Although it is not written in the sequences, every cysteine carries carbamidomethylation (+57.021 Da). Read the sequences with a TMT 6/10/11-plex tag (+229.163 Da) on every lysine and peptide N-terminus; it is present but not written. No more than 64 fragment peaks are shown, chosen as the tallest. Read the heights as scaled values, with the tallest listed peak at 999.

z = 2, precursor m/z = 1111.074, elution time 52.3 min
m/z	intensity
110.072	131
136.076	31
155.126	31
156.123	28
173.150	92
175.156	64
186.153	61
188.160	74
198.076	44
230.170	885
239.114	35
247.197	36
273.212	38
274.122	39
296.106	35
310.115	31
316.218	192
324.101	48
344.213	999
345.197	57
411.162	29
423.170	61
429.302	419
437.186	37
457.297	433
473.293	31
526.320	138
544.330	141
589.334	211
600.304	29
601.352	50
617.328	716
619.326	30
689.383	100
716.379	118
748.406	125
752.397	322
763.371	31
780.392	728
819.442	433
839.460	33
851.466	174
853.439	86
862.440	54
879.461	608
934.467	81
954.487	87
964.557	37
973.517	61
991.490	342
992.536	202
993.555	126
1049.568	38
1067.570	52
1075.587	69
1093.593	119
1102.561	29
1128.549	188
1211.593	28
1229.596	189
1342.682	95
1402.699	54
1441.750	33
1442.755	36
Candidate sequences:
1) NICYVITHGDAKDQE (prob. 0.99)
Modifications: only the fixed ones; Theoretical neutral mass: 2220.1251 Da; Intensity explained: 86%; Cleavages seen: 12 of 14; Observed mass: 2220.133 Da; Residues the ladder does not order: K12-D13, Q14-E15
Fragment ions:
110.072	131	imm(H)
136.076	31	imm(Y)
155.126	31	?
156.123	28	?
173.150	92	?
175.156	64	?
186.153	61	?
188.160	74	?
198.076	44	?
230.170	885	cleaved tag
239.114	35	int. TH
247.197	36	?
273.212	38	?
274.122	39	int. IC
296.106	35	int. CY-CO
310.115	31	int. HGD
316.218	192	a(1)
324.101	48	int. CY
344.213	999	b(1)
345.197	57	?
411.162	29	int. THGD
423.170	61	int. CYV
429.302	419	a(2)
437.186	37	int. ICY
457.297	433	b(2)
473.293	31	int. KD
526.320	138	?
544.330	141	int. DAK
589.334	211	a(3)
600.304	29	b(3)-NH3
601.352	50	int. KDQ
617.328	716	b(3)
619.326	30	?
689.383	100	?
716.379	118	?
748.406	125	y(4)
752.397	322	a(4)
763.371	31	b(4)-NH3
780.392	728	b(4)
819.442	433	y(5)
839.460	33	?
851.466	174	a(5)
853.439	86	?
862.440	54	b(5)-NH3
879.461	608	b(5)
934.467	81	y(6)
954.487	87	?
964.557	37	?
973.517	61	b(13)++
991.490	342	y(7)
992.536	202	b(6)
993.555	126	?
1049.568	38	?
1067.570	52	?
1075.587	69	b(7)-H2O
1093.593	119	b(7)
1102.561	29	precursor-NH3++
1128.549	188	y(8)
1211.593	28	y(9)-H2O
1229.596	189	y(9)
1342.682	95	y(10)
1402.699	54	b(10)
1441.750	33	y(11)
1442.755	36	y(11) 13C

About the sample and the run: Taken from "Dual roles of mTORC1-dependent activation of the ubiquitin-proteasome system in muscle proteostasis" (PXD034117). The sample originates from Mus musculus. Recorded for this sample: material: skeletal muscle. The protein sample was treated with trypsin for digestion. Measurements were performed with Q Exactive HF as the instrument.